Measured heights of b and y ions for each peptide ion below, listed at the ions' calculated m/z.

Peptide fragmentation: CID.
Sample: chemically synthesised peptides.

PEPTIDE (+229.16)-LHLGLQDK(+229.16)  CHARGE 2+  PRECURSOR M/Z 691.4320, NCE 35
343.254 = 330 b1, 376.276 = 939 y1
480.313 = 579 b2, 491.303 = 170 y2
503.798 = 10 b7 2+, 520.309 = 270 y7 2+
593.397 = 440 b3, 619.361 = 230 y3
650.419 = 190 b4, 732.445 = 120 y4
763.503 = 180 b5, 789.467 = 999 y5
891.561 = 120 b6, 902.551 = 519 y6
1006.588 = 849 b7, 1039.610 = 500 y7

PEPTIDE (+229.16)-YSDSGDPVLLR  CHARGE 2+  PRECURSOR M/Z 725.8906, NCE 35
393.234 = 20 b1, 428.748 = 20 y8 2+
480.266 = 10 b2, 595.292 = 200 b3
597.408 = 999 y5, 682.325 = 20 b4
854.373 = 889 b6, 856.489 = 130 y8
1050.494 = 20 b8, 1058.548 = 20 y10
1163.578 = 20 b9, 1276.662 = 20 b10

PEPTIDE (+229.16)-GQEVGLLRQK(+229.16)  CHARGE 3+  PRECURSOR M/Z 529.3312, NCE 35
252.671 = 57 y2 2+, 287.192 = 57 b1
376.276 = 514 y1, 387.263 = 86 y4 2+
415.250 = 114 b2, 443.805 = 57 y5 2+
472.316 = 86 y6 2+, 504.334 = 514 y2
521.850 = 999 y7 2+, 541.830 = 514 b8 2+
544.293 = 657 b3, 586.372 = 57 y8 2+
605.859 = 114 b9 2+, 643.361 = 485 b4
650.401 = 114 y9 2+, 660.435 = 29 y3
700.383 = 514 b5, 813.467 = 400 b6
926.551 = 143 b7, 943.625 = 57 y6

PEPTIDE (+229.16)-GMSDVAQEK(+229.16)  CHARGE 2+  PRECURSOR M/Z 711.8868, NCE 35
287.192 = 50 b1, 376.276 = 270 y1
402.245 = 10 y5 2+, 418.232 = 80 b2
505.318 = 240 y2, 620.291 = 999 b4
633.377 = 180 y3, 704.414 = 290 y4
719.360 = 110 b5, 790.397 = 150 b6
803.482 = 699 y5, 918.509 = 240 y6
1005.541 = 170 y7, 1047.498 = 250 b8
1136.582 = 70 y8

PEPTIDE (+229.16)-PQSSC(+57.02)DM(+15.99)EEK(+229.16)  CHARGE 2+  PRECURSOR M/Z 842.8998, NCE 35
327.223 = 12 b1, 376.276 = 247 y1
455.282 = 111 b2, 505.318 = 185 y2
542.314 = 99 b3, 572.247 = 12 y7 2+
615.763 = 25 y8 2+, 629.346 = 62 b4
634.361 = 37 y3, 781.396 = 518 y4
789.376 = 148 b5, 896.423 = 49 y5
904.403 = 999 b6, 1051.439 = 12 b7
1056.454 = 25 y6, 1143.486 = 37 y7
1180.481 = 99 b8, 1230.518 = 62 y8
1309.524 = 136 b9

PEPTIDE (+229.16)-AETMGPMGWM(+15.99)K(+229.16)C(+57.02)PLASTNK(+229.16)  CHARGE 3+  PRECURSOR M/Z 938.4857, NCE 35
376.276 = 333 y1, 531.298 = 333 b3
678.398 = 666 y4, 719.360 = 333 b5
738.934 = 666 y9 2+, 749.435 = 333 y5
905.491 = 333 y11 2+, 927.942 = 333 b12 2+
959.572 = 999 y7, 1068.529 = 333 b15 2+
1076.560 = 333 y15 2+, 1119.603 = 333 y8
1192.604 = 333 y17 2+

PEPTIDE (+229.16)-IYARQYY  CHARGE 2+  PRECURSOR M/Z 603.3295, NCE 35
182.081 = 40 y1, 315.156 = 150 y4 2+
343.254 = 250 b1, 345.145 = 120 y2
367.232 = 470 b4 2+, 431.261 = 350 b5 2+
432.206 = 40 y6 2+, 473.203 = 30 y3
506.318 = 190 b2, 512.792 = 999 b6 2+
577.355 = 220 b3, 629.304 = 30 y4
700.341 = 110 y5, 733.456 = 160 b4
861.514 = 20 b5, 863.405 = 480 y6
1024.578 = 20 b6

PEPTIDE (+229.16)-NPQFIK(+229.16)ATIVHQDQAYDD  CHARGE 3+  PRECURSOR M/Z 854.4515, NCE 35
344.213 = 79 b1, 412.135 = 16 y3
569.324 = 48 b3, 593.871 = 159 b6 2+
611.231 = 63 y5, 629.390 = 111 b7 2+
652.791 = 32 y11 2+, 679.913 = 333 b8 2+
688.310 = 143 y12 2+, 716.393 = 48 b4
726.258 = 63 y6, 736.456 = 587 b9 2+
785.990 = 999 b10 2+, 829.477 = 143 b5
918.548 = 238 b12 2+, 923.481 = 16 y14 2+
976.062 = 428 b13 2+, 991.375 = 159 y8
997.015 = 32 y15 2+, 1040.091 = 48 b14 2+
1061.044 = 16 y16 2+, 1075.610 = 48 b15 2+
1090.444 = 111 y9, 1109.571 = 159 y17 2+
1157.141 = 32 b16 2+, 1186.735 = 16 b6
1203.528 = 111 y10, 1570.972 = 16 b10

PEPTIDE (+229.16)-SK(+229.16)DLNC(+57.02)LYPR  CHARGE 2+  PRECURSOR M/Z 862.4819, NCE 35
272.172 = 40 y2, 317.202 = 10 b1
435.235 = 50 y3, 508.811 = 30 b5 2+
548.319 = 50 y4, 588.826 = 260 b6 2+
645.368 = 440 b7 2+, 674.460 = 110 b2
704.384 = 90 y9 2+, 708.350 = 70 y5
726.900 = 480 b8 2+, 775.426 = 90 b9 2+
789.487 = 999 b3, 822.393 = 80 y6
902.571 = 40 b4, 935.477 = 969 y7
1016.614 = 80 b5, 1050.504 = 100 y8
1176.645 = 30 b6, 1289.729 = 120 b7
1407.762 = 30 y9, 1452.792 = 230 b8
1549.845 = 90 b9